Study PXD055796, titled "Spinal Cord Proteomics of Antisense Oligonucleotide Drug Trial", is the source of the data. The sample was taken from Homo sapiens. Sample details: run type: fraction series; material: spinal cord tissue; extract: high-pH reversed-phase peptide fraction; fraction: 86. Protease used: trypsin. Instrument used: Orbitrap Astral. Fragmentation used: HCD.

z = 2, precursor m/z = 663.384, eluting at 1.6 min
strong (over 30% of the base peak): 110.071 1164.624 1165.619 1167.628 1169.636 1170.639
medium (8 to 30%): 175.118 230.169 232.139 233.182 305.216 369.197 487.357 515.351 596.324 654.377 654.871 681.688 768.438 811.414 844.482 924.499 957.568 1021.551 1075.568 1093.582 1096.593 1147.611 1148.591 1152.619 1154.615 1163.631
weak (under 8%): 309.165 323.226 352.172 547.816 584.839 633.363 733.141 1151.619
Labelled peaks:
110.071,imm H
654.871,precursor-NH3(2+)
811.414,y8
957.568,b7
596.324,y6
175.118,y1
654.377,precursor-H2O(2+)
844.482,b6
369.197,y3
924.499,y9
232.139,y2
487.357,a2
515.351,b2
352.172,y3-NH3
547.816,b8(2+)
Call: [TMTpro]-PISQGGIHGR
Confidence: 0.99
PTMs: a TMTpro tag on the N-terminus
Formula: C51[13C]7H97N17[15N]2O16
Intensity explained: 31%
Residues whose order the peaks leave open: S3-Q4